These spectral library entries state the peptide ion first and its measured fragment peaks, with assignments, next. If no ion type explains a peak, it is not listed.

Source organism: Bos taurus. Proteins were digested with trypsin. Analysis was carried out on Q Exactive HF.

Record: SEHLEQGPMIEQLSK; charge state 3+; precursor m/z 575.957
129.102 41 y1-H2O
147.113 38 y1
234.143 30 y2
347.225 25 y3
354.138 23 b3
439.704 26 b8(2+)
473.259 29 y8(2+)
475.288 38 y4
596.268 27 b5
604.332 90 y5
717.416 100 y6
764.324 26 b7-NH3
781.349 90 b7
848.453 54 y7
Assignment confidence: almost certain

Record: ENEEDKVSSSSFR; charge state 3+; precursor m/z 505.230
120.081 5 F immonium
147.076 11 int. SS-CO
157.061 8 int. SS-H2O
175.071 12 int. SS
175.118 20 y1
187.107 7 int. VS
216.098 11 a2
226.082 32 b2-H2O
227.066 7 b2-NH3
244.093 18 b2
244.129 16 int. DK
315.202 5 int. KVS
322.188 9 y2
355.123 12 b3-H2O
409.219 31 y3
449.241 13 y8(2+)
496.251 53 y4
571.275 8 y10(2+)
583.282 65 y5
599.194 6 b5-H2O
626.792 15 y11-H2O(2+)
635.796 13 y11(2+)
652.302 12 y6-H2O
670.314 100 y6
769.383 33 y7
826.366 5 b7-H2O
Assignment confidence: almost certain

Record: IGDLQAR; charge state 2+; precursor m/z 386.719
84.045 3 Q-NH3 immonium
86.097 100 L/I immonium
88.040 2 D immonium
101.071 1 Q immonium
112.087 1 R-NH3 immonium
143.118 4 a2
171.113 7 b2
175.119 9 y1
242.150 1 int. LQ
246.156 2 y2
286.139 4 b3
374.214 3 y3
487.297 8 y4
602.324 8 y5
659.346 24 y6
Assignment confidence: almost certain

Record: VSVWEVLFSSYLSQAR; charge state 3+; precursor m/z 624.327
136.076 59 Y immonium
159.092 19 W immonium
159.114 16 a2
175.119 11 y1
185.166 6 int. VL-CO
187.108 12 b2
201.123 5 int. LS
213.161 5 int. VL
216.099 6 int. SQ
229.119 4 int. EV
246.157 12 y2
261.160 4 int. LF
268.166 11 b3-H2O
316.131 25 int. WE
374.216 18 y3
415.196 23 int. VWE
461.247 100 y4
502.229 6 int. SVWE
514.271 4 int. VWEV
574.331 82 y5
583.289 24 b5-H2O
601.301 18 b5
700.365 14 b6
737.394 45 y6
795.439 7 b7-H2O
813.451 13 b7
824.424 38 y7
893.442 6 y8-H2O
911.459 48 y8
1058.520 26 y9
1171.614 5 y10
Assignment confidence: almost certain